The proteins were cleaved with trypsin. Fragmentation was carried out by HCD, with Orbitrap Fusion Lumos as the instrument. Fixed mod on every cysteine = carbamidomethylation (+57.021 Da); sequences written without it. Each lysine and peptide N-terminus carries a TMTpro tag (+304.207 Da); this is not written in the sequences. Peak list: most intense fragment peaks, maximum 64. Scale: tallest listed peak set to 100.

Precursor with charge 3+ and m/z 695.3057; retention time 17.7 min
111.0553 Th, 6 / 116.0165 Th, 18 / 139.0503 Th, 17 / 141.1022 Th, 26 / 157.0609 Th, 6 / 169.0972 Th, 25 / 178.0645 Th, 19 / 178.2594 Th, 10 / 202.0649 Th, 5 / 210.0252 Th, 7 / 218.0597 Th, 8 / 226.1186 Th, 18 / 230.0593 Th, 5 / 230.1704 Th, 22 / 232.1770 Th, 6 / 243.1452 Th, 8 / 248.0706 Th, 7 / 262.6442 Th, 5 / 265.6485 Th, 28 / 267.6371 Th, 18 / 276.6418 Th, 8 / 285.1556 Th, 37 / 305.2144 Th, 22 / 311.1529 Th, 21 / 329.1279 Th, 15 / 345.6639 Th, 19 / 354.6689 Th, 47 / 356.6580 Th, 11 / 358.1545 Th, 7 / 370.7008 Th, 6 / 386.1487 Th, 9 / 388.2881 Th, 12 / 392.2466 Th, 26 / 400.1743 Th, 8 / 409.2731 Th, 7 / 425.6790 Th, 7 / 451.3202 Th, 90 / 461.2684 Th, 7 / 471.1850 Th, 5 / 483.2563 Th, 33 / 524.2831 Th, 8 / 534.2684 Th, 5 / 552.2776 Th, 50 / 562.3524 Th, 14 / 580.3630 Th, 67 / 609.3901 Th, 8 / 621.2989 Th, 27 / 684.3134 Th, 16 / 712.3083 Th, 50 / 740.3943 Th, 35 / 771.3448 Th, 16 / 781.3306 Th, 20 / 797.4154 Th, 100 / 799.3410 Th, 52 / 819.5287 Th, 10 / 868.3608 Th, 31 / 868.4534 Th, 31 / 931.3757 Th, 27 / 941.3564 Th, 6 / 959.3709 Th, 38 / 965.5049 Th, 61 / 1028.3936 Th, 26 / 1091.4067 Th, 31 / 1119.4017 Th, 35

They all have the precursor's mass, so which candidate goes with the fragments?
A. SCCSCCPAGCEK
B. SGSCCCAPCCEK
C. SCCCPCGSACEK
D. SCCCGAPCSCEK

It is A, SCCSCCPAGCEK. Counting the matched b and y ions gives 14 for A, 5 for B, 7 for C and 7 for D.

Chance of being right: 0.99
Identified fragments: 451.3202 -> y1; 580.3630 -> y2; 740.3943 -> y3; 370.7008 -> y3++; 797.4154 -> y4; 868.4534 -> y5; 965.5049 -> y6; 483.2563 -> y6++; 392.2466 -> b1; 552.2776 -> b2; 712.3083 -> b3; 799.3410 -> b4; 959.3709 -> b5; 1119.4017 -> b6; 562.3524 -> y2-H2O; 534.2684 -> b2-H2O; 781.3306 -> b4-H2O; 941.3564 -> b5-H2O; 524.2831 -> a2; 684.3134 -> a3; 771.3448 -> a4; 931.3757 -> a5; 1091.4067 -> a6; 141.1022 -> int. PA-CO; 169.0972 -> int. PA; 218.0597 -> int. GC; 226.1186 -> int. PAG; 230.0593 -> int. CS-H2O; 248.0706 -> int. CS; 329.1279 -> int. CPA; 386.1487 -> int. CPAG; 305.2144 -> cleaved tag